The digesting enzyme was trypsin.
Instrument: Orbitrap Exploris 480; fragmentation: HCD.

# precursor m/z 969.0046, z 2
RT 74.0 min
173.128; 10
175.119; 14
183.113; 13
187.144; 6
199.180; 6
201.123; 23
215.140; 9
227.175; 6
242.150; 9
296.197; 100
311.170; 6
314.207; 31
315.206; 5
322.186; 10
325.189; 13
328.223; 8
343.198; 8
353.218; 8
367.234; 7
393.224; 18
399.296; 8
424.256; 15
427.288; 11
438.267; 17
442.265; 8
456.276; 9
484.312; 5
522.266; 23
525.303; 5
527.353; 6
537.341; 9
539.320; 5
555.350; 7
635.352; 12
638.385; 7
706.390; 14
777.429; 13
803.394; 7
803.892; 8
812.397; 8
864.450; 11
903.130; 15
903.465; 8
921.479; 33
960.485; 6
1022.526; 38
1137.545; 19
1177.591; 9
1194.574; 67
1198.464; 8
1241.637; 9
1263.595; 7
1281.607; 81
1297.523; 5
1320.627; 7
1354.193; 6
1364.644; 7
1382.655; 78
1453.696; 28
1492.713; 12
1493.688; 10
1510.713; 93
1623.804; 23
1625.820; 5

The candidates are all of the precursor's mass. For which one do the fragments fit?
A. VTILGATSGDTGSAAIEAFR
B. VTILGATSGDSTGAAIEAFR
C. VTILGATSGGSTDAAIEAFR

Option: A; peptide: VTILGATSGDTGSAAIEAFR.

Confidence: 99%
Marked peaks: b3-H2O (296.197), y16 (1510.713), y13 (1281.607), y14 (1382.655), y12 (1194.574), y10 (1022.526), y9 (921.479), b3 (314.207), y15 (1453.696), y4 (522.266), b2 (201.123), y17 (1623.804), y11 (1137.545), y3 (393.224), y1 (175.119), y6 (706.390), y7 (777.429), b2-H2O (183.113), y16-H2O (1492.713), y5 (635.352), b4 (427.288), y8 (864.450), a2 (173.128), y2 (322.186), y16-NH3 (1493.688), b6-H2O (537.341), int LGA (242.150), int TI (215.140), a4 (399.296), int TIL (328.223), y17-NH3++ (803.892), y9-H2O (903.465), y17++ (812.397), int LGAT (343.198), y17-H2O++ (803.394), y14-H2O (1364.644), b7-H2O (638.385), b6 (555.350), y13-H2O (1263.595), int TI-CO (187.144), int IL (227.175), int IL-CO (199.180), parent-NH3++ (960.485), a6 (527.353), b5 (484.312)